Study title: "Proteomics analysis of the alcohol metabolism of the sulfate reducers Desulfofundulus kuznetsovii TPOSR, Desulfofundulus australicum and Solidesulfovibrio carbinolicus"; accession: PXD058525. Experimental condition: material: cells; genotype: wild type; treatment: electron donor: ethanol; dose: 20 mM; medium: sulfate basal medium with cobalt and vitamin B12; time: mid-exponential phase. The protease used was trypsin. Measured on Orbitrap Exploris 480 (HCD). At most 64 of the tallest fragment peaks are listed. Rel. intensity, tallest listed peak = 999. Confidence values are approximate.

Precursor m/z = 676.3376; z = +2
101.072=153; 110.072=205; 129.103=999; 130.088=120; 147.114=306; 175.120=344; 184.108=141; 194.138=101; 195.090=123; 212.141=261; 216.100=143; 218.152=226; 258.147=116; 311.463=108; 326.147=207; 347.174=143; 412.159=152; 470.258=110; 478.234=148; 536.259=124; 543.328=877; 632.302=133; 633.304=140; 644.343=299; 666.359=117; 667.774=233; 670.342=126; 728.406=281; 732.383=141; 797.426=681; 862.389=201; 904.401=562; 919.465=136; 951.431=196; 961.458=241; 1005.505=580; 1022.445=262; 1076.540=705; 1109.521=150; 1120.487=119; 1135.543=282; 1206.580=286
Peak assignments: y1 at 147.114, y4 at 478.234, y9 at 1005.505, y10 at 1076.540, b3 at 347.174, b6 at 632.302, y1-H2O at 129.103, y1-NH3 at 130.088, y2-H2O at 258.147, b2-CH4SO at 212.141, prec-CH4SO^2+ at 644.343
Peptide: M(ox)KAGEVLEAMEK
Estimated probability: 0.90
Modified residues: oxidation on M1 | Calculated monoisotopic mass: 1350.6523 Da | Cleavages seen: 5 of 11 | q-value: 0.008 | Precursor neutral mass: 1350.661 Da | Order not fixed by the main ion series: M1-K2, G4-V6, L7-E8, A9-E11